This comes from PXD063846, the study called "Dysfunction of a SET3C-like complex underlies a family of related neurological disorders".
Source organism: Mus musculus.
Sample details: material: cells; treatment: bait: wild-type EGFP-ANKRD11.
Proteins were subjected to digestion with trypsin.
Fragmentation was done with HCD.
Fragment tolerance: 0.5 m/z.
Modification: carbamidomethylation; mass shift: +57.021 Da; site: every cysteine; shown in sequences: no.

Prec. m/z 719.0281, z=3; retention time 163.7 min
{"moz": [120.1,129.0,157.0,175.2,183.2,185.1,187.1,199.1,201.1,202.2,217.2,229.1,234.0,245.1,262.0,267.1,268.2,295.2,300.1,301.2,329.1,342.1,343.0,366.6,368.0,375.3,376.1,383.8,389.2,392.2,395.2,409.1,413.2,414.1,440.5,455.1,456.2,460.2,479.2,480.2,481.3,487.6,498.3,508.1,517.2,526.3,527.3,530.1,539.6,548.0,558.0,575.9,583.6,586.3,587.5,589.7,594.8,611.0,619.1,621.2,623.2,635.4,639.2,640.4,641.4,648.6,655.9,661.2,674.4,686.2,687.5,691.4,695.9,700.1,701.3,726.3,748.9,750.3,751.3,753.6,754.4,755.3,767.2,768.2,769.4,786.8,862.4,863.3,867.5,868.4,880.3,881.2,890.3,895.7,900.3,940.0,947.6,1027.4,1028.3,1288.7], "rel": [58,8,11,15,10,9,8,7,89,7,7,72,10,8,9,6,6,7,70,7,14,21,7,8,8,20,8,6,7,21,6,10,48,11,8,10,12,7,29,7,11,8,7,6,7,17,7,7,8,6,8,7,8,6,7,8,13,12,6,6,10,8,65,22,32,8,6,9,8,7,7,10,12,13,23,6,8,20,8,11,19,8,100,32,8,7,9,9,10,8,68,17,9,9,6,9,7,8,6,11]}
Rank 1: DIALLDLINFFIQCSGCR (99%)
PTMs: only the fixed ones; Elemental formula: C95H151N25O28S2; Precursor error: +1.1 ppm; Explained intensity: 58%; Backbone bonds with an ion: 14 of 17; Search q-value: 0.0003; Source protein: Cohesin subunit SA-1 (Stag1, Q9D3E6); Taxon: Mus musculus; Precursor neutral mass: 2154.062 Da; Order taken from the database: D1-I2, N9-F10, G16-C17
Identified fragments: 120.1 = imm(F), 157.0 = y1-H2O, 175.2 = y1, 201.1 = a2, 229.1 = b2, 300.1 = b3, 392.2 = y3, 395.2 = b4-H2O, 413.2 = b4, 414.1 = b4 13C, 479.2 = y4, 480.2 = y4 13C, 498.3 = a5, 526.3 = b5, 527.3 = b5 13C, 621.2 = y5-H2O, 623.2 = b6-H2O, 639.2 = y5, 641.4 = b6, 701.3 = y11(2+), 748.9 = y12-H2O(2+), 754.4 = b7, 755.3 = b7 13C, 767.2 = y6, 768.2 = y6 13C, 867.5 = b8, 880.3 = y7, 881.2 = y7 13C, 1027.4 = y8, 1028.3 = y8 13C